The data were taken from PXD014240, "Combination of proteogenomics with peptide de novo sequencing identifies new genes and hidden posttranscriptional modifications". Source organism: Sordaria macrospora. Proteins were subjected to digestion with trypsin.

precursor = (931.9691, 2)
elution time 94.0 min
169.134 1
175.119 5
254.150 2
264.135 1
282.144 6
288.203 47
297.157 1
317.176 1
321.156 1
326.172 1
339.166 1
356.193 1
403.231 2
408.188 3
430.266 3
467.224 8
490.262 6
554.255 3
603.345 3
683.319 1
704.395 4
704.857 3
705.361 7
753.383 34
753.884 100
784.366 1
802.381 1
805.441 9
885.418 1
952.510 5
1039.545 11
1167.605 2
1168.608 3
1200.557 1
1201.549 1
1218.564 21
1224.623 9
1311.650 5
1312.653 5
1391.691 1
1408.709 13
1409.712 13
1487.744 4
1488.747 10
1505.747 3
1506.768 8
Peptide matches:
1. [Gln->pyro-Glu]-QFVPPSGQSFTTLSDLR | secure
Precursor mass error: +1.4 ppm | Intensity explained: 55% | Bonds covered: 14 of 16 | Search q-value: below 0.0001 | Protein's organism: Sordaria macrospora | Measured neutral mass: 1861.924 Da
Fragment annotation:
| m/z | ion |
|---|---|
| 288.20 | y2 |
| 753.38 | y14++ |
| 1409.71 | y13 13C |
| 1408.71 | y13 |
| 1039.55 | y9 |
| 1224.62 | y11 |
| 805.44 | y7 |
| 467.22 | internal PPSGQ |
| 490.26 | y4 |
| 282.14 | internal PPS |
| 1312.65 | y12 13C |
| 952.51 | y8 |
| 175.12 | y1 |
| 1311.65 | y12 |
| 1487.74 | y14-H2O |
| 704.40 | y6 |
| 1505.75 | y14 |
| 603.35 | y5 |
| 554.26 | internal PPSGQS |
| 1168.61 | y10 13C |
| 704.86 | y13++ |
| 1167.61 | y10 |
| 403.23 | y3 |
| 339.17 | internal PPSG |
| 264.14 | internal PPS-H2O |
| 1391.69 | y13-NH3 |